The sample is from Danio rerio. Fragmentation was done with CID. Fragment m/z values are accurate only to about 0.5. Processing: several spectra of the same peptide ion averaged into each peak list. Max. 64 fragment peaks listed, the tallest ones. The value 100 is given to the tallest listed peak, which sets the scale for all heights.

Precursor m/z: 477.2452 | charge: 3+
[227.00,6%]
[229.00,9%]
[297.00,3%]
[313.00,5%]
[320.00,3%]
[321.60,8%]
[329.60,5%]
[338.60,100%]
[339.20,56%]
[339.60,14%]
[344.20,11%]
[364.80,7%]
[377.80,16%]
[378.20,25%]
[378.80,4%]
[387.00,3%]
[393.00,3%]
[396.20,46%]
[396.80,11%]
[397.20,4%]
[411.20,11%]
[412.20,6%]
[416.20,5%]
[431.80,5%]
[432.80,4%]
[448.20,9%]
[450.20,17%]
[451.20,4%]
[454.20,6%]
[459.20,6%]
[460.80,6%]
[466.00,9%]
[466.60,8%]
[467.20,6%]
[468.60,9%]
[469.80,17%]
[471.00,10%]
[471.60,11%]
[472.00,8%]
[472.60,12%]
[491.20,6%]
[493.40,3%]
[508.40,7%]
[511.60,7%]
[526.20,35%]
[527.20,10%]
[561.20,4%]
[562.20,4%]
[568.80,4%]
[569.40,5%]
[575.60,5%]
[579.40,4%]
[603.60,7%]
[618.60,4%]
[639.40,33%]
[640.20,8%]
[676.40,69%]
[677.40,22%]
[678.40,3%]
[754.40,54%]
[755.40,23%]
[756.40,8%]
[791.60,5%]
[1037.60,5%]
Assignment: VPDVDIDPEGVFK
Certainty: confident, 99%
Other candidates: none in contention
PTMs: none; Order not shown by the fragments: V1-V4, F12-K13
Annotated peaks:
y6++: 338.60
b7++: 377.80
y7++: 396.20
b4: 411.20
y4: 450.20
y4 iso1: 451.20
prec-H2O+++: 471.60
b5: 526.20
b5 iso1: 527.20
b11++: 568.80
y5: 579.40
b6: 639.40
y6: 676.40
y6 iso1: 677.40
b7: 754.40
b7 iso1: 755.40
b10: 1037.60